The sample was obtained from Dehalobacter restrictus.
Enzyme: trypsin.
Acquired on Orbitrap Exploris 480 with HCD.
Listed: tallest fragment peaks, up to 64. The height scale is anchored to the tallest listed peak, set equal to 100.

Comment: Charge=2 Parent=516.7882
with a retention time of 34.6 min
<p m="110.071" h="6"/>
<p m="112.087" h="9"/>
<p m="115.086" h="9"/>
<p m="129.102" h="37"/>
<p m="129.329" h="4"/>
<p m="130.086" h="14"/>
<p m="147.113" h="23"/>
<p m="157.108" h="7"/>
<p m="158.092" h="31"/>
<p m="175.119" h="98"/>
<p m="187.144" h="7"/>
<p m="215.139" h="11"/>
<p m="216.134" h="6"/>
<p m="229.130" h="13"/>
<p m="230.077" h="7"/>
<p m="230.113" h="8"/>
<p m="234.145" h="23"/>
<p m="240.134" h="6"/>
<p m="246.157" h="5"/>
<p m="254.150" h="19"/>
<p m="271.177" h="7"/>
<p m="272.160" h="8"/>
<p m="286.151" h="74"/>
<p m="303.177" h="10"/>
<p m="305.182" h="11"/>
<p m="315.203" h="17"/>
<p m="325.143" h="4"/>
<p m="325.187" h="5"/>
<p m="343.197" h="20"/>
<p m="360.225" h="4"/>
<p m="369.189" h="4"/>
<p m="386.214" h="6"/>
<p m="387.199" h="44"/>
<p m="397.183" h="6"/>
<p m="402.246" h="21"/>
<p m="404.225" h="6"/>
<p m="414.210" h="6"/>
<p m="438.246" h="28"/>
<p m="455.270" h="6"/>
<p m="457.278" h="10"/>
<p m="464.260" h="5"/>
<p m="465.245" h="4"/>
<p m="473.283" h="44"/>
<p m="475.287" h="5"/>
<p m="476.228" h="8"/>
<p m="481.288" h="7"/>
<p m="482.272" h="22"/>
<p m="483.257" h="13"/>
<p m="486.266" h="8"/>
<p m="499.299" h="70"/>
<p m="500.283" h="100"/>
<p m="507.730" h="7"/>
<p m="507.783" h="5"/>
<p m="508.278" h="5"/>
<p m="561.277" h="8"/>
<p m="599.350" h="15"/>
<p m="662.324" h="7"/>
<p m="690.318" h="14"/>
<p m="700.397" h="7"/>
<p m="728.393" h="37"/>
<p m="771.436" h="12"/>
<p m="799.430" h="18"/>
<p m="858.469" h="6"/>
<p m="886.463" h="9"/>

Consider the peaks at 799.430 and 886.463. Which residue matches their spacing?
The gap equals 87.033 and corresponds to serine (S), which has a residue mass of 87.032.

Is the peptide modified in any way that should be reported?
None to report.

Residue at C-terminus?
K, lysine.

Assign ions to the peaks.
147.113 y1 +K; 234.145 y2 +S; 305.182 y3 +A; 286.151 b2 +RE; 387.199 b3 +T; 486.266 b4 +V; 599.350 b5 +L; 728.393 b6 +E; 799.430 b7 +A; 886.463 b8 +S; 129.102 y1-H2O; 130.086 y1-NH3; 216.134 y2-H2O; 369.189 b3-H2O; 700.397 a6; 771.436 a7; 858.469 a8; 507.783 precursor-H2O++; 508.278 precursor-NH3++; 112.087 immonium R-NH3

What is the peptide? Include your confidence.
RETVLEASK
Est. probability: 0.99
Runners-up: nothing close

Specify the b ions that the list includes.
b2, b3, b4, b5, b6, b7 and b8.

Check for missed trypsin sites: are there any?
Uncut after R1; total 1.

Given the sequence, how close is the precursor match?
The error is +0.7 ppm, given a calculated m/z of 516.7878.

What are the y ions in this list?
y1, y2 and y3.